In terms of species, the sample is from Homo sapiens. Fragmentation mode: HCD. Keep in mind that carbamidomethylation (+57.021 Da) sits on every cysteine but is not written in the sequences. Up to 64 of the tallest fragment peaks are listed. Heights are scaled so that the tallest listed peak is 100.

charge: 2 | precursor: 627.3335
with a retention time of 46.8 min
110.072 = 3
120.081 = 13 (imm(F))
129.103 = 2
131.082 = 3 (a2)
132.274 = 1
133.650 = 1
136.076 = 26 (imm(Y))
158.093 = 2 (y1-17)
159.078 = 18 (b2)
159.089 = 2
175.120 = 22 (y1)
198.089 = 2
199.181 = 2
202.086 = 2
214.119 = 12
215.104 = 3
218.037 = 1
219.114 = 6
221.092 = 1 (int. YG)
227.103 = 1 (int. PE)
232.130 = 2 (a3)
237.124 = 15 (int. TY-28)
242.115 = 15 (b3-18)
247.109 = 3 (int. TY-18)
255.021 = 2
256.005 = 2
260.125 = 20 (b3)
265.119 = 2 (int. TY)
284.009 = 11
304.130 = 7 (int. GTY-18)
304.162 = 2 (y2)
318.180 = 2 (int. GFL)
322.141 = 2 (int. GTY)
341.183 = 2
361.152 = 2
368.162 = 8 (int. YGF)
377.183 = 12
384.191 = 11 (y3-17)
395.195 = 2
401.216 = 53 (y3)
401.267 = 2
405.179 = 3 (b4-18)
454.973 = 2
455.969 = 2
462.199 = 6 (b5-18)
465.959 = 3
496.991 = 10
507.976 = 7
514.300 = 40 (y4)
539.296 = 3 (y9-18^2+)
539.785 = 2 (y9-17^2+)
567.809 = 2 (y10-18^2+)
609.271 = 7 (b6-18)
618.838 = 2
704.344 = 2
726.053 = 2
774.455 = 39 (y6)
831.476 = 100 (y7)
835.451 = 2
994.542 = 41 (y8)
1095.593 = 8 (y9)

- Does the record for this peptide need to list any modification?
  Negative.

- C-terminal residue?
  Arginine [R].

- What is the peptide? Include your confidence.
  #1 TGTYGFLLPER (high)

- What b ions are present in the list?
  b2 and b3.